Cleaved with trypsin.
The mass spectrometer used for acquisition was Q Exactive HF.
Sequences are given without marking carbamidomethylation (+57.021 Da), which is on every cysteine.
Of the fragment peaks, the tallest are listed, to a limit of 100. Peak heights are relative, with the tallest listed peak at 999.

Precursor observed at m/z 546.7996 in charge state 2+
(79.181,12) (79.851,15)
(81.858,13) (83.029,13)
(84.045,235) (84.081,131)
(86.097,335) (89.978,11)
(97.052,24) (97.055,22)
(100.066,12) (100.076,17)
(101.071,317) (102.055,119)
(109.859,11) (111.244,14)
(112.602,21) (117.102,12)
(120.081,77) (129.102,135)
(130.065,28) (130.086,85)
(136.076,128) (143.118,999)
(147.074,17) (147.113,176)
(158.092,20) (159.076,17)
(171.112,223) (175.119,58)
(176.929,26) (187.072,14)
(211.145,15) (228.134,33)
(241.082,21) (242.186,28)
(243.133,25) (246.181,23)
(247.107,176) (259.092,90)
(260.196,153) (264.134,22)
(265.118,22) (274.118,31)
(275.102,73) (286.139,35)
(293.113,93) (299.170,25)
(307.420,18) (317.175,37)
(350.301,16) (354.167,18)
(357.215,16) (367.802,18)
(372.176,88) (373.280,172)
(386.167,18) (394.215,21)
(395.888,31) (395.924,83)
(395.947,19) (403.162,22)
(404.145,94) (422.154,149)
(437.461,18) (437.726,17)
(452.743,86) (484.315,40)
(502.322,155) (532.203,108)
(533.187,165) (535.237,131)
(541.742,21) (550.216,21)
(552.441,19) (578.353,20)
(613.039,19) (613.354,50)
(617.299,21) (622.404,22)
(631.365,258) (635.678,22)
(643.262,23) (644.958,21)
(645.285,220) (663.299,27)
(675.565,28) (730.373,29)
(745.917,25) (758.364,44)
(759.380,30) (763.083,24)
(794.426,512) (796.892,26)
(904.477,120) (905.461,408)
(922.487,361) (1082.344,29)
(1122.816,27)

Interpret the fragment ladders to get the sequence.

Precursor: m/z 546.7996; charge: 2+; neutral mass: 1091.585 Da.

y ladder as read from the C-terminus, with water plus a proton (19.018) as the base:
y1 147.113: +128.095 = K
y2 260.196: +113.083 = L/I
y3 373.280: +113.084 = L/I
y4 502.322: +129.042 = E
y5 631.365: +129.043 = E
y6 794.426: +163.061 = Y
y7 922.487: +128.061 = Q
MH+ - last y ion: 170.10 = tentatively A + V, or G + L/I, order unknown

b ions read from the N-terminal end; the starting point is a proton (1.007):
b2 171.112: +170.105 = tentatively A + V, or G + L/I, order unknown
b3 299.170: +128.058 = Q

These steps get as far as <170.105>QYEELLK, leaving the gaps open. L stands for leucine or isoleucine, which have the same mass.

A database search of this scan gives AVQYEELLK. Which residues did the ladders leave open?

170.105 = AV (calculated 170.106)
The whole peptide comes to 1091.586 Da, against 1091.585 measured.

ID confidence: 99%
Fragment ions: 84.045 [E-H2O immonium]; 84.081 [K-NH3 immonium]; 86.097 [L/I immonium]; 101.071 [Q immonium]; 102.055 [E immonium]; 129.102 [y1-H2O+]; 130.086 [y1-NH3+]; 136.076 [Y immonium]; 143.118 [a2+]; 147.113 [y1+]; 171.112 [b2+]; 228.134 [int(VQ)]; 241.082 [int(EE-H2O)]; 242.186 [y2-H2O+]; 243.133 [int(EL)]; 259.092 [int(EE)]; 260.196 [y2+]; 265.118 [int(YE-CO)]; 275.102 [int(YE-H2O)]; 293.113 [int(YE)]; 299.170 [b3+]; 354.167 [int(EEL-H2O)]; 372.176 [int(EEL)]; 373.280 [y3+]; 404.145 [int(YEE-H2O)]; 422.154 [int(YEE)]; 452.743 [y7-H2O++]; 484.315 [y4-H2O+]; 502.322 [y4+]; 535.237 [int(YEEL)]; 550.216 [int(QYEE)]; 613.354 [y5-H2O+]; 631.365 [y5+]; 794.426 [y6+]; 904.477 [y7-H2O+]; 905.461 [y7-NH3+]; 922.487 [y7+]